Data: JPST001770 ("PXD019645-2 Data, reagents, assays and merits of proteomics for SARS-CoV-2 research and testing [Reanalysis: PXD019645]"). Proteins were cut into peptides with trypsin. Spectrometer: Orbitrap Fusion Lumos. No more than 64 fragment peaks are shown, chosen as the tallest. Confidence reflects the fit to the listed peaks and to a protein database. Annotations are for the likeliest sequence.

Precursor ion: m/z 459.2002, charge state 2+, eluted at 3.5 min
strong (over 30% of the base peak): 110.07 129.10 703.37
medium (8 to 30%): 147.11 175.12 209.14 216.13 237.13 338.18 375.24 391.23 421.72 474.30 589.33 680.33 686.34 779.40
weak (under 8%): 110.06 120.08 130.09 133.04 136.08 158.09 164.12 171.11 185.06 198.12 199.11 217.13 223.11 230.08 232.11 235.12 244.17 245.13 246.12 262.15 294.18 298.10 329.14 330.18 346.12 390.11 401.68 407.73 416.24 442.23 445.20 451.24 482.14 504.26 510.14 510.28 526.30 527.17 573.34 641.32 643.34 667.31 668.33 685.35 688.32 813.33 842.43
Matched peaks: y1 147.11, y2 294.18, y3 391.23, y5 688.32, y6++ 401.68, b2 230.08, b3 390.11, y1-H2O 129.10, y1-NH3 130.09, y4-H2O 510.28, b4-NH3 510.14, imm(H) 110.07, imm(F) 120.08, imm(C(cam)) 133.04
Candidate: DNC[+57.0215]HPFK, probability 0.99
Mods: carbamidomethylation on C3
Molecular formula: C39H56N12O12S
Calculated mass: 916.3861 Da
Error: -0.3 ppm
Matched intensity: 31%
Bonds covered: 6 of 6
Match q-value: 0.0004
Order taken from the database: none
Probable co-eluting peptide: SKNDVLSR (2+, m/z 459.75): y1 175.12, b2 216.13, y2 262.15, b3 330.18, y3 375.24, b4 445.20, y4 474.30, y5 589.33, y6 703.37